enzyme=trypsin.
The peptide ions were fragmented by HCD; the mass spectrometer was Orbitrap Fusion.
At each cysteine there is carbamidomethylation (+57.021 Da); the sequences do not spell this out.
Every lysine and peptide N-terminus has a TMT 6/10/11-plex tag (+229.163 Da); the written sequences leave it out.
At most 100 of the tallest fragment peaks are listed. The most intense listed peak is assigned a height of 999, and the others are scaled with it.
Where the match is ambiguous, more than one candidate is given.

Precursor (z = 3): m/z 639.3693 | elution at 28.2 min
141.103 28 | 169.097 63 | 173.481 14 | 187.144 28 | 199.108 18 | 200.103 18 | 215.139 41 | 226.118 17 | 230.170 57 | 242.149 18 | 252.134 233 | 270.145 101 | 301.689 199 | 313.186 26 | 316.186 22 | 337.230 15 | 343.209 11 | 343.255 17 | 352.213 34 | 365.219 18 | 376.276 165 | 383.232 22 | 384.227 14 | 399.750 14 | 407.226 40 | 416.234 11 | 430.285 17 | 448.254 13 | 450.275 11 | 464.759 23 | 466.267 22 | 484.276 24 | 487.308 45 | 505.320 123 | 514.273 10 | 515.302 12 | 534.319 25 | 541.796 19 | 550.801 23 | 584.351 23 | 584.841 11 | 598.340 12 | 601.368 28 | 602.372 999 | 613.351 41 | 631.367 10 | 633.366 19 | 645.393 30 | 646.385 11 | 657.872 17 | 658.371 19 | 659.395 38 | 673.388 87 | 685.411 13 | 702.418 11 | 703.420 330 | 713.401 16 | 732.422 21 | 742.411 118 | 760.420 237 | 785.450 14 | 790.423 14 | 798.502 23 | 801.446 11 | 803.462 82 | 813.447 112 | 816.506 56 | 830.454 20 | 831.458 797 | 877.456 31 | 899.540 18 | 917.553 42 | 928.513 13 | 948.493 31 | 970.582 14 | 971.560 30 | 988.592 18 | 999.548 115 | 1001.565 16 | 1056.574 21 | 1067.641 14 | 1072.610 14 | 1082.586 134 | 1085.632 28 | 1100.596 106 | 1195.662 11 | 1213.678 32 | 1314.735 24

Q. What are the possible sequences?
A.
  LSGWSAPATLTPEK, probability 99%

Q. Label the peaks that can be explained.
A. 376.276 = y1, 505.320 = y2, 602.372 = y3, 301.689 = y3²⁺, 703.420 = y4, 352.213 = y4²⁺, 816.506 = y5, 917.553 = y6, 988.592 = y7, 1085.632 = y8, 343.255 = b1, 430.285 = b2, 487.308 = b3, 673.388 = b4, 760.420 = b5, 831.458 = b6, 928.513 = b7, 999.548 = b8, 1100.596 = b9, 1213.678 = b10, 1314.735 = b11, 685.411 = y4-H2O, 343.209 = y4-H2O²⁺, 399.750 = y5-H2O²⁺, 899.540 = y6-H2O, 450.275 = y6-H2O²⁺, 970.582 = y7-H2O, 971.560 = y7-NH3, 1067.641 = y8-H2O, 534.319 = y8-H2O²⁺, 613.351 = y10-H2O²⁺, 742.411 = b5-H2O, 813.447 = b6-H2O, 1082.586 = b9-H2O, 1195.662 = b10-H2O, 645.393 = a4, 732.422 = a5, 803.462 = a6, 633.366 = p-H2O³⁺, 141.103 = internal AP-CO, 169.097 = internal AP, 187.144 = internal TL-CO, 199.108 = internal TP, 215.139 = internal TL, 252.134 = internal PAT-H2O, 270.145 = internal PAT, 316.186 = internal TLT, 383.232 = internal PATL, 484.276 = internal PATLT, 230.170 = tag ion

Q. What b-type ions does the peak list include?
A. b1, b2, b3, b4, b5, b6, b7, b8, b9, b10 and b11.